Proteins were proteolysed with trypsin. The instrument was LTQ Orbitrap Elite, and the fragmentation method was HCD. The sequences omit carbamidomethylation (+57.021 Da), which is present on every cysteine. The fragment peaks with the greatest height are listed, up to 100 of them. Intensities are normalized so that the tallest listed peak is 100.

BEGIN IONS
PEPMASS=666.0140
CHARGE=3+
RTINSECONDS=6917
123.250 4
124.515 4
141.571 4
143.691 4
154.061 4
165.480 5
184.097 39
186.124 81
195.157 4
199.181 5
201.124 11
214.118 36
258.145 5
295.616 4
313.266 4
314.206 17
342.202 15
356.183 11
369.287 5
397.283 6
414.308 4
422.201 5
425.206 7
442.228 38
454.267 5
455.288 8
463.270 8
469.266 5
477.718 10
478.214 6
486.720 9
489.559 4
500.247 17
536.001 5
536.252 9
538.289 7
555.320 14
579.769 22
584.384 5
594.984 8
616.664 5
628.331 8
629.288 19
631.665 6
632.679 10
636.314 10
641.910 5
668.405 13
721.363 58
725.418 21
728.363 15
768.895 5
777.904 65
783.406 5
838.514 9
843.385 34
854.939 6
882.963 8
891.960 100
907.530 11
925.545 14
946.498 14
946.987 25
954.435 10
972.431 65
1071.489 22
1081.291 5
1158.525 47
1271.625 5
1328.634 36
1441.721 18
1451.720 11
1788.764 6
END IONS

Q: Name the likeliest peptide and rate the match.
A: NVK[+100.0160]LIGLSVEDVESHEK 0.99

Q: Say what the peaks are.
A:
* 500.247 = y4
* 629.288 = y5
* 728.363 = y6
* 843.385 = y7
* 422.201 = y7^2+
* 972.431 = y8
* 486.720 = y8^2+
* 1071.489 = y9
* 536.252 = y9^2+
* 1158.525 = y10
* 579.769 = y10^2+
* 1271.625 = y11
* 636.314 = y11^2+
* 1328.634 = y12
* 1441.721 = y13
* 721.363 = y13^2+
* 777.904 = y14^2+
* 891.960 = y15^2+
* 214.118 = b2
* 442.228 = b3
* 555.320 = b4
* 668.405 = b5
* 725.418 = b6
* 838.514 = b7
* 925.545 = b8
* 463.270 = b8^2+
* 258.145 = y2-18
* 954.435 = y8-18
* 477.718 = y8-18^2+
* 768.895 = y14-18^2+
* 882.963 = y15-18^2+
* 425.206 = b3-17
* 538.289 = b4-17
* 907.530 = b8-18
* 454.267 = b8-18^2+
* 783.406 = b14-18^2+
* 186.124 = a2
* 201.124 = internal LS
* 314.206 = internal K[+100.0160]L-28
* 342.202 = internal K[+100.0160]L
* 397.283 = internal LIGL
* 455.288 = internal K[+100.0160]LI

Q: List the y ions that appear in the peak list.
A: y4, y5, y6, y7, y8, y9, y10, y11, y12, y13, y14 and y15.

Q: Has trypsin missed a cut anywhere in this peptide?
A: There are none.